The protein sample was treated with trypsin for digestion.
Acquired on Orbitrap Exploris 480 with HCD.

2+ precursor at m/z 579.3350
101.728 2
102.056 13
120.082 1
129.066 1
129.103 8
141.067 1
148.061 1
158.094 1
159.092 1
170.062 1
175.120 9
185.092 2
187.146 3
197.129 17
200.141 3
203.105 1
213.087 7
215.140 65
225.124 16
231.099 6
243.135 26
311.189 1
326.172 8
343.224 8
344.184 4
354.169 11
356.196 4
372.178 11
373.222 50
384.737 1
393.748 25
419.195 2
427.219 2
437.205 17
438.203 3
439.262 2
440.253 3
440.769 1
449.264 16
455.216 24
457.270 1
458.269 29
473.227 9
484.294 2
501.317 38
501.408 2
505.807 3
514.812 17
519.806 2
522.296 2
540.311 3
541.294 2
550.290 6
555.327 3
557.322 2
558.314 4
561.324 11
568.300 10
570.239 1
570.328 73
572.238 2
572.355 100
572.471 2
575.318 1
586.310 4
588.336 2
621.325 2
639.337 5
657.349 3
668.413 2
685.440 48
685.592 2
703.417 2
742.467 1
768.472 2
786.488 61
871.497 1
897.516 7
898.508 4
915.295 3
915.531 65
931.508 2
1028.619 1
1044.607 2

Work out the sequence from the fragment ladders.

Precursor neutral mass is 1156.655 Da (m/z 579.3350, charge state 2+).

The y ladder begins at 19.018 (water plus a proton) and is read from the C-terminus:
y1 175.120: +156.102 = R
y3 373.222: +198.102 = a gap that may be P + T (this step gives no order)
y4 501.317: +128.095 = K
y5 572.355: +71.038 = A
y6 685.440: +113.085 = L/I
y7 786.488: +101.048 = T
y8 915.531: +129.043 = E
y9 1028.619: +113.088 = L/I
From the end of the y ladder to the whole peptide (MH+): 129.04 = E

b ladder as read from the N-terminus, with a proton (1.007) as the base:
b2 243.135: +242.128 = a gap that may be E + L/I, or K + N (this step gives no order)
b3 372.178: +129.043 = E
b4 473.227: +101.049 = T
b5 586.310: +113.083 = L/I
b6 657.349: +71.039 = A

The steps fix ELETLAK[198.102 Da]R, where a mass stands for residues that they leave open. L = Leu or Ile.

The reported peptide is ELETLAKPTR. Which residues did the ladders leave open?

Gap 198.102 -> PT (198.100)
Peptide mass: 1156.645 Da (calculated).

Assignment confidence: very high
Fragment ions:
- a1, 102.056
- y1-NH3, 158.094
- y1, 175.120
- int AK, 200.141
- int ET-CO, 203.105
- int ET-H2O, 213.087
- a2, 215.140
- b2-H2O, 225.124
- int ET, 231.099
- b2, 243.135
- y6^2+, 343.224
- a3, 344.184
- b3-H2O, 354.169
- y3-NH3, 356.196
- b3, 372.178
- y3, 373.222
- y7^2+, 393.748
- y8-H2O^2+, 449.264
- b4-H2O, 455.216
- int LETL, 457.270
- y8^2+, 458.269
- b4, 473.227
- y4-NH3, 484.294
- y4, 501.317
- y9-H2O^2+, 505.807
- y9^2+, 514.812
- y5-NH3, 555.327
- a5, 558.314
- b5-H2O, 568.300
- prec-H2O^2+, 570.328
- y5, 572.355
- b5, 586.310
- b6-H2O, 639.337
- b6, 657.349
- y6-NH3, 668.413
- y6, 685.440
- y7-H2O, 768.472
- y7, 786.488
- y8-H2O, 897.516
- y8-NH3, 898.508
- y8, 915.531
- y9, 1028.619